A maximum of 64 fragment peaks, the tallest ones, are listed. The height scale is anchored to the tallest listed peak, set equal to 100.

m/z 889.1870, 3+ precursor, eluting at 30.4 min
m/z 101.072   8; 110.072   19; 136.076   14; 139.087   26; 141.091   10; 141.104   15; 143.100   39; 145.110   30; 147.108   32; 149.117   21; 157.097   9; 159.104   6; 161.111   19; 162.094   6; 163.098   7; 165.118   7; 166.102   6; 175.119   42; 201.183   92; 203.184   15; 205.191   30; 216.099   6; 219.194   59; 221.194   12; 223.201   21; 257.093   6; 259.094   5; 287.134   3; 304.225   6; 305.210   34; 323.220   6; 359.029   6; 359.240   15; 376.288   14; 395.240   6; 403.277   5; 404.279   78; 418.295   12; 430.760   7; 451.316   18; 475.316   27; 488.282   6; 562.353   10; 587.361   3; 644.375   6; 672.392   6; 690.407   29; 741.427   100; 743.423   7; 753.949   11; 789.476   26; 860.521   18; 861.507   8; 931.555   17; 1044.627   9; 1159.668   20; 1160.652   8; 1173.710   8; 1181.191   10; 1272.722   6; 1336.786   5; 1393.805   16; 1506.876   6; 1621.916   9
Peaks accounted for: y1 +R (175.12) | y3 +AI (359.24) | y4 +E (488.28) | y5 +V (587.36) | y6 +G (644.38) | y7 +P (741.43) | y8 +K[iTRAQ8plex] (1173.71) | y9 +Y (1336.79) | y10 +G (1393.81) | y11 +L (1506.88) | y11²⁺ (753.95) | y12 +D (1621.92) | b1 +[iTRAQ8plex]-V (404.28) | b2 +A (475.32) | b3 +S (562.35) | b4 +Q (690.41) | b5 +V (789.48) | b6 +A (860.52) | b7 +A (931.56) | b8 +L (1044.63) | b9 +D (1159.67) | b10 +L (1272.72) | b4-H2O (672.39) | b18-NH3²⁺ (1181.19) | a1 (376.29) | internal-GV (157.10) | internal-SQ (216.10) | internal-ASQ (287.13) | immonium Q (101.07) | immonium Y (136.08) | intact tag (305.21)
Potential peptides:
  [iTRAQ8plex]-VASQVAALDLGYK[iTRAQ8plex]PGVEAIR (confidence 99%)
Formula: C106[13C]14H201N31[15N]2O34 | Bond coverage: 18 of 19 | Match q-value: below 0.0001 | Protein match: NADH-ubiquinone oxidoreductase 75 kDa subunit, mitochondrial (A0A3Q1FM77) | Order not fixed by the main ion series: A18-I19

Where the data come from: This sample is of Acanthochromis polyacanthus origin. Experimental condition: material: whole brain; time: juvenile, 5 weeks old; extract: protein, tryptic peptides, SCX fractionated; mixed channels: control and elevated CO2 (short-term, long-term, inter-generational) for sensitive and tolerant parental phenotypes. The sample was digested using trypsin. The instrument was Q Exactive HF.